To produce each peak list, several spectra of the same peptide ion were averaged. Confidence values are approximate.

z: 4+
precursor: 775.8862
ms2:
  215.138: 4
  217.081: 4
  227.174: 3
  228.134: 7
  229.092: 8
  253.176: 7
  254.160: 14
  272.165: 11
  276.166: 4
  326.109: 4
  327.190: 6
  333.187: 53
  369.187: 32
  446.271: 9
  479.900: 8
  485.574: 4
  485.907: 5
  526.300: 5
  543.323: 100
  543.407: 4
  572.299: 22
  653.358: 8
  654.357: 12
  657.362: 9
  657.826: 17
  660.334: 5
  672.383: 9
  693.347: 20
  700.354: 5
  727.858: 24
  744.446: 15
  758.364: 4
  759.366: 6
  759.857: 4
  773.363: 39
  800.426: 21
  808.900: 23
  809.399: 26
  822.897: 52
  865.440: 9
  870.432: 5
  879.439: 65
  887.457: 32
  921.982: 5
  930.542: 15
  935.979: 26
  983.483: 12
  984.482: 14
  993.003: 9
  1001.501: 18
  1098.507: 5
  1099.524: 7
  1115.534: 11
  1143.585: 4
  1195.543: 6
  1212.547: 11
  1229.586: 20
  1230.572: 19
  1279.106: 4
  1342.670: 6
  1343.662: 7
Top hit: RPDGSVIRFDGNAC[+57.0215]VLLNN[+0.9840]NSEQPIGTR
Certainty: about even
Alternative assignments: RPDGSVIRFDGNAC[+57.0215]VLLN[+0.9840]NNSEQPIGTR (about even)
Protein: Large ribosomal subunit protein uL14 (rplN, P0ADY3)
Location: 71-98
Marked peaks (first sequence):
y5: 543.323
b16²⁺: 879.439
y3: 333.187
b15²⁺: 822.897
b14²⁺: 773.363
y8: 887.457
b3: 369.187
b17²⁺: 935.979
b10²⁺: 572.299
y7: 800.426
b13²⁺: 693.347
y11: 1230.572
y9: 1001.501
b12²⁺: 657.826
b2: 254.160
y9-H2O 13C: 984.482
y6-NH3: 654.357
y9-H2O: 983.483
y11-H2O: 1212.547
y5²⁺: 272.165
b18²⁺: 993.003
y4: 446.271
y12: 1343.662
y10-H2O 13C: 1099.524
internal LN: 228.134
y6-H2O²⁺: 327.190
y5-NH3: 526.300
y10-H2O: 1098.507
y8-NH3: 870.432
y2: 276.166
b10: 1143.585
internal SE: 217.081
internal LL: 227.174

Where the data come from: Sample organism: Escherichia coli. Fragmented by HCD.